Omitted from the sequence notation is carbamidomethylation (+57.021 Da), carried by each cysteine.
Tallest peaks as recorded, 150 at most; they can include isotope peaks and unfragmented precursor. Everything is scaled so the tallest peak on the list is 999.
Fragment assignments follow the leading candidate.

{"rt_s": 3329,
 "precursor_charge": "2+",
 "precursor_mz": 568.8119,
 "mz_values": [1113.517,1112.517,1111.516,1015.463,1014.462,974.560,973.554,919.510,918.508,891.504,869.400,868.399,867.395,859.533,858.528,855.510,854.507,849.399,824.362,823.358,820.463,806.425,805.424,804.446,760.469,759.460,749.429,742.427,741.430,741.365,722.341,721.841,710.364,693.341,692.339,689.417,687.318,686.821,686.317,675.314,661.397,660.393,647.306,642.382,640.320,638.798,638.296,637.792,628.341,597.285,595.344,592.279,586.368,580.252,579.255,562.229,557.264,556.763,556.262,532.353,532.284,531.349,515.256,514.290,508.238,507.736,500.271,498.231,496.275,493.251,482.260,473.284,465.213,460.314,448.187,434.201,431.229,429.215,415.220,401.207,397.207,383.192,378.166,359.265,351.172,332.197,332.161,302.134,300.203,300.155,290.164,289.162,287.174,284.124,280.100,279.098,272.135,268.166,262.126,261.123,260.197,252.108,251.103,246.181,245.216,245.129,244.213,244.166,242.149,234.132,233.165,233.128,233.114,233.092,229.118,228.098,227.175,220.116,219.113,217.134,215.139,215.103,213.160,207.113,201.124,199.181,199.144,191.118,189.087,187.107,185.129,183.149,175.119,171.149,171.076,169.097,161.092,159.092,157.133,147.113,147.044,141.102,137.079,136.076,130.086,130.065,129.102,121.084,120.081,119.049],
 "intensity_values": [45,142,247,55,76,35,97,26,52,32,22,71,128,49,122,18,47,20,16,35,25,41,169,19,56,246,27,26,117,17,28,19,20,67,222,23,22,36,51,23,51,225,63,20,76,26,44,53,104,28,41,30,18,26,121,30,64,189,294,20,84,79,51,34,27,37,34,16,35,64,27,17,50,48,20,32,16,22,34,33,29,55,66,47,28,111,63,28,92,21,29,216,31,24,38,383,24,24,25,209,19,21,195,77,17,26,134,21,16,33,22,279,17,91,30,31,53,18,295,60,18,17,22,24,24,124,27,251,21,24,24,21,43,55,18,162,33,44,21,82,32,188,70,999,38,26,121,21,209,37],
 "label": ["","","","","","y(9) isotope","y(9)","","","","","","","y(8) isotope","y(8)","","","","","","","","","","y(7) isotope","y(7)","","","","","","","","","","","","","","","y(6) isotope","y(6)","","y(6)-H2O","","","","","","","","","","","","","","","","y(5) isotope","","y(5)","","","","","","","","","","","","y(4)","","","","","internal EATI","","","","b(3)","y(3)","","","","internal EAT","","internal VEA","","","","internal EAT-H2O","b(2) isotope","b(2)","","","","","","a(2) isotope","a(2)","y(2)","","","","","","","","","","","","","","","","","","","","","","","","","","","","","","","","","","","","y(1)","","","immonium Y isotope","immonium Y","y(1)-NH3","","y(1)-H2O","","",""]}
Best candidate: YDVVEATIVK
Estimated confidence: almost certain, 99%
Modified residues: none; Molecular formula: C52H85N11O17; Calculated monoisotopic mass: 1135.6125 Da; Intensity explained: 31%; Cleavages seen: 9 of 9; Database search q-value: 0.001; Protein: Enhancer binding protein-1 (EHI_121780, C4M5C4); Observed mass: 1135.609 Da
Probably mixed in: YPAPYPFGYDKDNR, charge 3, m/z 568.27; its peaks: 175.12 y(1), 261.12 b(2), 289.16 y(2), 332.16 b(3), 429.22 b(4), 532.28 y(4), 592.28 b(5), 647.31 y(5), 867.40 y(7), 1014.46 y(8), 1111.52 y(9)

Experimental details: Sample origin: Entamoeba histolytica HM-1:IMSS. Sample conditions: strain: HM-1:IMSS; material: trophozoites; genotype: empty vector (pEhEx-HA mock); treatment: DSP crosslinking; medium: BIS medium; extract: anti-HA co-immunoprecipitation eluate. Protease used: trypsin. Instrument | Orbitrap Fusion Lumos.